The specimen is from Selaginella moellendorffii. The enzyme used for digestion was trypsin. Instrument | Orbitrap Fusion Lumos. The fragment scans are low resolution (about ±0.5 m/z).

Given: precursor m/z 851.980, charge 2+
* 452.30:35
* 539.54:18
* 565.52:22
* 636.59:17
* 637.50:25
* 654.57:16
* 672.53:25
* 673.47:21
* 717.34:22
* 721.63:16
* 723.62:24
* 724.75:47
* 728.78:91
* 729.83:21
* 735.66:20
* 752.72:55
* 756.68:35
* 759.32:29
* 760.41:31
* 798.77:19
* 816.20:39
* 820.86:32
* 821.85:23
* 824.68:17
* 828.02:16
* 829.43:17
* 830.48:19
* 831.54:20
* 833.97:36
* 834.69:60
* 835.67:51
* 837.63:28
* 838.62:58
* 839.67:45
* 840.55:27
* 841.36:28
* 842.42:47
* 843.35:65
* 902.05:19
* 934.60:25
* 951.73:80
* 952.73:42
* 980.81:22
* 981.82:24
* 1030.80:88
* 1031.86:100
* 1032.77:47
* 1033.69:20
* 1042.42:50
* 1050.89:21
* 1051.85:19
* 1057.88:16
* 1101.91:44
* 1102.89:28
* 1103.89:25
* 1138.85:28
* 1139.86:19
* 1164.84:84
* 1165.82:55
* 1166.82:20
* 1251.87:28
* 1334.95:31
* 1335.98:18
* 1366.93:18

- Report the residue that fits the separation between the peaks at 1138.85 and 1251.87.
  The distance between the peaks is 113.02, which fits the residue mass of leucine or isoleucine (L/I), 113.08.

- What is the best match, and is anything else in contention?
  - ALALGINVLDSAINYR (confidence 99%)

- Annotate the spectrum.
  y10 at 1164.84 | y8 at 951.73 | prec-H2O 2+ at 843.35 | y7 at 838.62 | b8 at 752.72 | y10 iso1 at 1165.82 | y13 2+ at 724.75 | y8 iso1 at 952.73 | y3 at 452.30 | y12 at 1334.95 | y14 2+ at 760.41 | b13 at 1251.87 | b12 at 1138.85 | y6 at 723.62 | y4 at 565.52 | b10 at 980.81 | y9 or b11-NH3 at 1050.89 | b8-NH3 at 735.66 | b12 iso1 at 1139.86 | y12 iso1 at 1335.98 | b6 at 539.54 | y5 or b7-NH3 at 636.59

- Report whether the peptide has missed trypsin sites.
  There are none.